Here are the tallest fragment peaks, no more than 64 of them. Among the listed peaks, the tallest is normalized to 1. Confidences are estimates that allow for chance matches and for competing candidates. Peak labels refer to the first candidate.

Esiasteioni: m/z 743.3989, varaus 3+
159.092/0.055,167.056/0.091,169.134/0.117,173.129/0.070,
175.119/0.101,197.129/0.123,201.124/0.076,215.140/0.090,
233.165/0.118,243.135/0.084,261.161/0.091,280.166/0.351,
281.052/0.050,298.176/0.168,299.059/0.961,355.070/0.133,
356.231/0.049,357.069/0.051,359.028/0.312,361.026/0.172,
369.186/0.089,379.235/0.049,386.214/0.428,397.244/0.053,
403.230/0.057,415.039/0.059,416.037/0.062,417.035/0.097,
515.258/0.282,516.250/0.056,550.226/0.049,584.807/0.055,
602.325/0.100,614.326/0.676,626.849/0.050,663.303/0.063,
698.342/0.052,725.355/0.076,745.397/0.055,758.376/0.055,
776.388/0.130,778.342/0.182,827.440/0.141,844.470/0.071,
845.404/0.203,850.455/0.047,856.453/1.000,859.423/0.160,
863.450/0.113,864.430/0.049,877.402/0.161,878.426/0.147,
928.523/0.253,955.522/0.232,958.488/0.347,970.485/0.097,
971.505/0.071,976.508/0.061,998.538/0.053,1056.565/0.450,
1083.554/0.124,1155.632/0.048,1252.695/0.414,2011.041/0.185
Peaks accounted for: internal-PV-CO 169.134, internal-SI-CO 173.129, y1 175.119, internal-PV 197.129, internal-SI 201.124, internal-IE-CO 215.140, a2 233.165, internal-IE 243.135, b2 261.161, internal-SIP-H2O 280.166, internal-SIP 298.176, y3-NH3 369.186, y3 386.214, internal-VSIP 397.244, y4 515.258, y5 614.326, y11 2+ 626.849, y6-H2O 725.355, b7-H2O 758.376, b7 776.388, b8-H2O 845.404, y7 856.453, y8 955.522, b9-H2O 958.488, b9 976.508, y9 1056.565, y10 1155.632, y11 1252.695
Suggested sequence: IFTEEGVSIPVTVIEVEPNR, very strong
Error: +0.6 ppm
Explained intensity: 57%
Bond coverage: 11 of 19
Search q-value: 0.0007
Source protein: Large ribosomal subunit protein uL3 (rplC, Q9HWD5)
Location: 15-34
Protein's organism: Pseudomonas aeruginosa

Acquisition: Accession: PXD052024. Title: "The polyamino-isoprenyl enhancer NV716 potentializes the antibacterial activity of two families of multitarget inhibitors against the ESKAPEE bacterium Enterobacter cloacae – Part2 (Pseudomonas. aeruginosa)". The sample was prepared from Pseudomonas aeruginosa BWHPSA046. Sample conditions: strain: PAO1; material: total cell lysate; extract: streptavidin enrichment of desthiobiotin-clicked proteins. Proteolytic enzyme: trypsin. Instrument used: Q Exactive Plus. The software merged each recognised isotope cluster into one peak at charge 1.